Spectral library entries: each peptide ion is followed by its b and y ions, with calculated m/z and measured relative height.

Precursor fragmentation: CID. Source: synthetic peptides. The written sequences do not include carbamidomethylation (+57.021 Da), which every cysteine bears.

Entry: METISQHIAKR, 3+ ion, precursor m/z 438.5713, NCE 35
175.119,2 <y1>
244.171,2 <y4 2+>
261.090,21 <b2>
303.214,2 <y2>
312.701,1 <y5 2+>
362.138,3 <b3>
374.251,4 <y3>
376.730,2 <y6 2+>
414.189,14 <b7 2+>
420.246,16 <y7 2+>
470.731,2 <b8 2+>
475.222,1 <b4>
476.788,11 <y8 2+>
487.335,2 <y4>
506.250,1 <b9 2+>
527.312,100 <y9 2+>
562.254,1 <b5>
570.298,2 <b10 2+>
591.833,58 <y10 2+>
624.394,1 <y5>
690.313,1 <b6>
827.372,1 <b7>
839.485,1 <y7>
1011.493,1 <b9>

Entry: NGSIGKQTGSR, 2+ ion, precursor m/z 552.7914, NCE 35
172.072,8 <b2>
175.119,5 <y1>
259.104,13 <b3>
262.151,4 <y2>
279.156,1 <b6 2+>
319.172,9 <y3>
338.690,3 <y6 2+>
343.185,2 <b7 2+>
367.201,10 <y7 2+>
372.188,7 <b4>
420.220,25 <y4>
422.220,5 <b9 2+>
423.743,28 <y8 2+>
429.209,5 <b5>
467.259,47 <y9 2+>
495.770,43 <y10 2+>
548.279,9 <y5>
557.304,1 <b6>
676.374,20 <y6>
685.363,8 <b7>
733.395,100 <y7>
786.410,6 <b8>
843.432,10 <b9>
846.479,29 <y8>
930.464,4 <b10>
933.511,4 <y9>
990.533,2 <y10>

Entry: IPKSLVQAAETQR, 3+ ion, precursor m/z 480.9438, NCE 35
152.092,1 <y2 2+>
170.123,1 <b3 2+>
175.119,3 <y1>
202.616,1 <y3 2+>
211.144,2 <b2>
267.138,1 <y4 2+>
270.181,1 <b5 2+>
303.178,10 <y2>
319.715,3 <b6 2+>
338.175,6 <y6 2+>
339.239,1 <b3>
383.745,25 <b7 2+>
402.204,14 <y7 2+>
404.225,25 <y3>
419.263,25 <b8 2+>
426.271,2 <b4>
451.738,4 <y8 2+>
454.782,35 <b9 2+>
508.280,1 <y9 2+>
519.303,15 <b10 2+>
533.268,50 <y4>
539.355,3 <b5>
551.796,1 <y10 2+>
569.827,5 <b11 2+>
604.305,41 <y5>
615.844,17 <y11 2+>
633.856,2 <b12 2+>
638.424,20 <b6>
664.370,100 <y12 2+>
675.342,43 <y6>
766.482,7 <b7>
803.401,4 <y7>
837.519,6 <b8>
908.556,2 <b9>
1015.553,1 <y9>
1037.599,1 <b10>
1102.585,1 <y10>
1138.647,1 <b11>

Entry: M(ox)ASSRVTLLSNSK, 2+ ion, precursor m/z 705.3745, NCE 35
219.080,4 <b2>
234.145,12 <y2>
306.112,2 <b3>
331.198,9 <y6 2+>
348.188,16 <y3>
375.184,3 <b7 2+>
393.144,1 <b4>
431.256,3 <y8 2+>
431.726,3 <b8 2+>
435.220,59 <y4>
488.268,8 <b9 2+>
509.306,1 <y9 2+>
548.304,37 <y5>
549.245,16 <b5>
552.822,4 <y10 2+>
588.806,4 <b11 2+>
596.338,7 <y11 2+>
632.322,11 <b12 2+>
648.313,18 <b6>
661.388,31 <y6>
749.361,22 <b7>
762.436,14 <y7>
861.504,8 <y8>
862.445,48 <b8>
975.529,100 <b9>
1017.605,3 <y9>
1062.561,32 <b10>
1104.637,3 <y10>
1176.604,24 <b11>
1191.669,7 <y11>
1262.706,6 <y12>
1263.636,26 <b12>

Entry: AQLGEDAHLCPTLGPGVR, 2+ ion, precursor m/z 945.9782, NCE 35
274.187,1 <y2>
313.187,2 <b3>
331.209,1 <y3>
370.208,1 <b4>
428.262,9 <y4>
468.233,4 <b9 2+>
485.283,24 <y5>
499.251,3 <b5>
535.295,1 <y10 2+>
548.248,1 <b10 2+>
598.367,8 <y6>
603.824,11 <y11 2+>
614.278,4 <b6>
639.343,5 <y12 2+>
647.298,1 <b12 2+>
685.315,5 <b7>
696.856,7 <y13 2+>
699.415,5 <y7>
732.351,1 <b14 2+>
761.378,4 <y14 2+>
780.877,2 <b15 2+>
789.888,21 <y15 2+>
796.468,100 <y8>
822.374,32 <b8>
846.430,41 <y16 2+>
858.922,1 <b17 2+>
910.460,4 <y17 2+>
935.458,44 <b9>
956.498,95 <y9>
1069.582,67 <y10>
1095.489,60 <b10>
1192.542,1 <b11>
1206.641,51 <y11>
1277.678,40 <y12>
1293.589,3 <b12>
1392.705,17 <y13>
1406.673,20 <b13>
1463.695,9 <b14>
1521.748,2 <y14>
1560.748,1 <b15>
1578.769,9 <y15>
1617.769,1 <b16>
1691.853,4 <y16>
1716.837,7 <b17>

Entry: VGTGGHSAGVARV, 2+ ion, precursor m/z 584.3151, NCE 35
255.127,1 <b6 2+>
258.145,1 <b3>
274.187,4 <y2>
286.679,1 <y6 2+>
315.166,1 <b4>
345.224,14 <y3>
372.188,1 <b5>
398.725,11 <y8 2+>
412.206,1 <b10 2+>
427.236,6 <y9 2+>
444.293,4 <y4>
447.725,3 <b11 2+>
455.746,22 <y10 2+>
501.314,35 <y5>
506.270,38 <y11 2+>
509.247,30 <b6>
525.776,66 <b12 2+>
534.781,100 <y12 2+>
572.352,30 <y6>
596.279,7 <b7>
659.383,58 <y7>
667.316,13 <b8>
724.337,3 <b9>
796.442,15 <y8>
823.406,11 <b10>
853.464,10 <y9>
894.443,4 <b11>
910.485,8 <y10>
1011.533,1 <y11>
1068.554,1 <y12>

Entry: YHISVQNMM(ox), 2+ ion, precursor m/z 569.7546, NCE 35
166.053,17 <y1>
251.126,1 <b4 2+>
297.094,43 <y2>
301.130,26 <b2>
411.137,67 <y3>
414.214,35 <b3>
421.711,10 <b7 2+>
487.232,19 <b8 2+>
488.223,8 <y8 2+>
501.246,17 <b4>
539.195,75 <y4>
600.314,52 <b5>
638.264,17 <y5>
725.296,19 <y6>
728.373,97 <b6>
838.380,15 <y7>
842.416,54 <b7>
973.456,100 <b8>
975.439,2 <y8>

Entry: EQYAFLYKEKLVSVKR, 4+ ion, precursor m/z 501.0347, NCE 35
152.111,1 <y2 2+>
175.119,14 <y1>
201.645,2 <y3 2+>
234.494,4 <y6 3+>
245.161,8 <y4 2+>
258.108,11 <b2>
277.192,7 <y7 3+>
294.695,12 <y5 2+>
303.214,14 <y2>
320.206,2 <y8 3+>
351.237,23 <y6 2+>
402.282,13 <y3>
415.285,25 <y7 2+>
421.172,31 <b3>
434.224,6 <b10 3+>
471.919,13 <b11 3+>
479.806,24 <y8 2+>
489.314,46 <y4>
522.263,30 <b8 2+>
543.853,48 <y9 2+>
566.975,5 <b14 3+>
588.383,32 <y5>
609.673,12 <b15 3+>
624.696,6 <y15 3+>
625.385,100 <y10 2+>
639.277,4 <b5>
650.832,6 <b10 2+>
681.927,65 <y11 2+>
701.467,14 <y6>
707.374,3 <b11 2+>
752.361,3 <b6>
755.461,54 <y12 2+>
756.909,23 <b12 2+>
790.980,14 <y13 2+>
800.424,1 <b13 2+>
829.562,3 <y7>
872.511,1 <y14 2+>
915.425,2 <b7>
958.604,3 <y8>
1043.520,3 <b8>
1172.562,1 <b9>

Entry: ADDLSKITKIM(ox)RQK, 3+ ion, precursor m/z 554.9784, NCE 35
187.071,7 <b2>
216.140,2 <y3 2+>
275.171,1 <y2>
289.658,1 <y4 2+>
302.098,24 <b3>
315.658,1 <b6 2+>
346.200,9 <y5 2+>
372.200,1 <b7 2+>
410.247,3 <y6 2+>
415.182,4 <b4>
431.272,3 <y3>
460.771,10 <y7 2+>
502.214,6 <b5>
517.313,29 <y8 2+>
543.314,10 <b10 2+>
578.308,8 <y4>
581.360,15 <y9 2+>
616.831,11 <b11 2+>
624.876,57 <y10 2+>
630.309,4 <b6>
681.419,25 <y11 2+>
691.392,12 <y5>
694.882,4 <b12 2+>
738.932,100 <y12 2+>
743.393,6 <b7>
758.911,9 <b13 2+>
796.445,23 <y13 2+>
819.487,2 <y6>
844.441,4 <b8>
920.535,2 <y7>
972.536,3 <b9>
1033.619,1 <y8>
1085.620,1 <b10>
1161.714,1 <y9>
1232.656,1 <b11>
1248.746,1 <y10>

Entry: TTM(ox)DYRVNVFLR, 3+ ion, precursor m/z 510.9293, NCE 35
175.119,4 <y1>
203.103,8 <b2>
218.139,1 <y3 2+>
288.203,1 <y2>
350.138,1 <b3>
374.229,1 <y6 2+>
392.668,2 <b6 2+>
435.271,7 <y3>
452.280,4 <y7 2+>
465.165,9 <b4>
499.224,23 <b8 2+>
533.811,56 <y8 2+>
534.340,56 <y4>
548.758,1 <b9 2+>
591.325,20 <y9 2+>
622.292,1 <b10 2+>
628.228,1 <b5>
648.383,3 <y5>
664.843,100 <y10 2+>
678.834,1 <b11 2+>
715.366,6 <y11 2+>
747.451,1 <y6>
784.329,1 <b6>
883.398,1 <b7>
903.552,1 <y7>
997.441,1 <b8>
1066.616,1 <y8>

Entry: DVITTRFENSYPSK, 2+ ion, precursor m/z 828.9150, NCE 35
234.145,1 <y2>
328.187,1 <b3>
331.198,40 <y3>
417.229,1 <b7 2+>
429.234,1 <b4>
486.227,1 <y8 2+>
494.261,8 <y4>
530.282,1 <b5>
564.278,1 <y9 2+>
581.293,4 <y5>
582.288,3 <b10 2+>
614.801,1 <y10 2+>
663.820,1 <b11 2+>
665.325,6 <y11 2+>
686.383,7 <b6>
695.336,11 <y6>
721.867,16 <y12 2+>
755.862,1 <b13 2+>
771.402,37 <y13 2+>
833.452,1 <b7>
962.494,19 <b8>
971.447,6 <y8>
1076.537,11 <b9>
1127.548,2 <y9>
1163.569,16 <b10>
1228.596,3 <y10>
1326.632,100 <b11>
1329.643,7 <y11>
1423.685,1 <b12>
1442.727,1 <y12>
1510.717,5 <b13>

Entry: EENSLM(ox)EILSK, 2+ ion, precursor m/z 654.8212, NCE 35
234.145,50 <y2>
259.092,7 <b2>
295.181,1 <y5 2+>
347.229,76 <y3>
368.699,1 <y6 2+>
373.135,2 <b3>
425.241,5 <y7 2+>
460.167,27 <b4>
460.313,27 <y4>
468.757,2 <y8 2+>
525.779,33 <y9 2+>
573.251,6 <b5>
589.356,55 <y5>
590.300,11 <y10 2+>
720.287,3 <b6>
736.391,100 <y6>
849.329,41 <b7>
849.475,41 <y7>
936.507,31 <y8>
962.414,9 <b8>
1050.550,38 <y9>
1075.498,15 <b9>
1162.530,4 <b10>
1179.593,1 <y10>

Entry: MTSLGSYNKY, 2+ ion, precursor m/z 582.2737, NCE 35
182.081,20 <y1>
233.095,27 <b2>
310.176,12 <y2>
320.127,7 <b3>
337.661,1 <y5 2+>
366.172,1 <y6 2+>
422.714,2 <y7 2+>
424.219,12 <y3>
433.212,15 <b4>
466.230,7 <y8 2+>
490.233,11 <b5>
491.737,39 <b9 2+>
516.753,4 <y9 2+>
587.282,1 <y4>
674.314,23 <y5>
731.336,100 <y6>
740.328,8 <b7>
844.420,18 <y7>
854.371,18 <b8>
931.452,84 <y8>
982.466,51 <b9>
1032.500,18 <y9>